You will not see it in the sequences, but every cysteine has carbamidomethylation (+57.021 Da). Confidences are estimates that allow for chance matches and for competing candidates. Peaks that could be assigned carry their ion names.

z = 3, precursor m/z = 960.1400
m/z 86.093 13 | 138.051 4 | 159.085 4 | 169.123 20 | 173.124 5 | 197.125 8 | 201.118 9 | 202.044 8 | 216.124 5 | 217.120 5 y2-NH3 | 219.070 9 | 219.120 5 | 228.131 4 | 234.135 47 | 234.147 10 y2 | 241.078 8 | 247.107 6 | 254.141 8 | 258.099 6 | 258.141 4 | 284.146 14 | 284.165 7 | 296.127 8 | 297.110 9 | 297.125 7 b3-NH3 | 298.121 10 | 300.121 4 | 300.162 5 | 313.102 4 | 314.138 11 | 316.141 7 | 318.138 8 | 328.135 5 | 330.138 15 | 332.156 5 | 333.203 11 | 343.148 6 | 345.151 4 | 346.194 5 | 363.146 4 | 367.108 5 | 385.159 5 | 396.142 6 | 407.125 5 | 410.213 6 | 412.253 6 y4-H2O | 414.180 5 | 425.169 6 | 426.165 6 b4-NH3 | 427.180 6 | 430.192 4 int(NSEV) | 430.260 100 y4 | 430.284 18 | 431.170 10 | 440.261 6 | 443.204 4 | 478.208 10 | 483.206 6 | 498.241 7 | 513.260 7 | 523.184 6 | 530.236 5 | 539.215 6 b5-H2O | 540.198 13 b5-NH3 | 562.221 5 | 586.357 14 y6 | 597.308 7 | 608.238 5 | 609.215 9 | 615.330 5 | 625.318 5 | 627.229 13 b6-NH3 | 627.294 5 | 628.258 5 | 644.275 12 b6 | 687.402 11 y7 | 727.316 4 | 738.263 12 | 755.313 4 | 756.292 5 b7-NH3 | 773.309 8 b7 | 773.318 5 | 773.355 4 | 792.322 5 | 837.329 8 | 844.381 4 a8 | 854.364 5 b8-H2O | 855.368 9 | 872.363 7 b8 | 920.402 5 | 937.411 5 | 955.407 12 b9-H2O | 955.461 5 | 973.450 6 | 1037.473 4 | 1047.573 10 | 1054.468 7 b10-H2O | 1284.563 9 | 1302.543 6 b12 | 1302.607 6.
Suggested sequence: QGQENSEVTVDDIAM[+15.9949]VVSSWTGVPVSK
ID confidence: very likely
Modifications: oxidation on M15
Elemental formula: C122H196N32O46S
Monoisotopic mass: 2877.3702 Da
Error: +9.7 ppm
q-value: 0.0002
Protein: Negative regulator of genetic competence ClpC/MecB (clpC, P37571)
Location: 464-490
Precursor neutral mass: 2877.398 Da
Order not shown by the fragments: Q1-S6, T9-D12, I13-W20, G22-V23, P24-V25, S26-K27

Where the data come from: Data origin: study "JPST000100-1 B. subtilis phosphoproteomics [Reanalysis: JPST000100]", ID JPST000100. The sample comes from Bacillus subtilis. Conditions of this sample: extract: phosphopeptide enrichment. The proteins had been digested by trypsin. MS instrument: TripleTOF 5600.